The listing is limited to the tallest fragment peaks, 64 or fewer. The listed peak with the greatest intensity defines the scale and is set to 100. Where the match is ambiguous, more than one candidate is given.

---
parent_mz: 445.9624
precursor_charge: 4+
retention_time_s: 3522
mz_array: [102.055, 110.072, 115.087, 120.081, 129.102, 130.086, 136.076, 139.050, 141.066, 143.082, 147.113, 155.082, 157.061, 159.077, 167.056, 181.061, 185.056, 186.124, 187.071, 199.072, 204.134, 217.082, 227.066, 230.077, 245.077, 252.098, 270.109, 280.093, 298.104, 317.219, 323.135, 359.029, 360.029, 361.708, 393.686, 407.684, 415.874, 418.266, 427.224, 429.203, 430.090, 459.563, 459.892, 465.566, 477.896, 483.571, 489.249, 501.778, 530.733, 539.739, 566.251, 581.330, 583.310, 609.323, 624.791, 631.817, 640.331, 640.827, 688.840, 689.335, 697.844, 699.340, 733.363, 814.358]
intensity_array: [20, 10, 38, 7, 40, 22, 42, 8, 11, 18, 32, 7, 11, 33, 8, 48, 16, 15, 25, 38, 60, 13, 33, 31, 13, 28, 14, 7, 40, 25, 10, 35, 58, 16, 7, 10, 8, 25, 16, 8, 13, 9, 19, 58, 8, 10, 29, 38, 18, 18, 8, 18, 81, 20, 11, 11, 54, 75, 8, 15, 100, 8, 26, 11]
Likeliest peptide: EDAAN[Deamidated]NYARGHYTIGK
ID confidence: about even, 60%
Alternative assignments: EDAANN[Deamidated]YARGHYTIGK [less likely, 35%]
Measured neutral mass: 1779.820 Da
Ions assigned (best match): {"147.113": "y1", "204.134": "y2", "317.219": "y3", "418.266": "y4", "581.330": "y5", "501.778": "y9++", "583.310": "y10++", "640.331": "y11++", "427.224": "y11+++", "697.844": "y12++", "465.566": "y12+++", "733.363": "y13++", "489.249": "y13+++", "245.077": "b2", "129.102": "y1-H2O", "130.086": "y1-NH3", "186.124": "y2-H2O", "631.817": "y11-NH3++", "688.840": "y12-H2O++", "689.335": "y12-NH3++", "227.066": "b2-H2O", "298.104": "b3-H2O", "102.055": "a1", "217.082": "a2", "115.087": "internal AA-CO", "143.082": "internal AA", "159.077": "internal DA-CO", "187.071": "internal DA", "230.077": "internal N[Deamidated]N", "110.072": "H immonium", "136.076": "Y immonium", "640.827": "y11++ 13C"}

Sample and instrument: Sample species: Homo sapiens. The proteins had been digested by trypsin. Note that fragmentation was by HCD.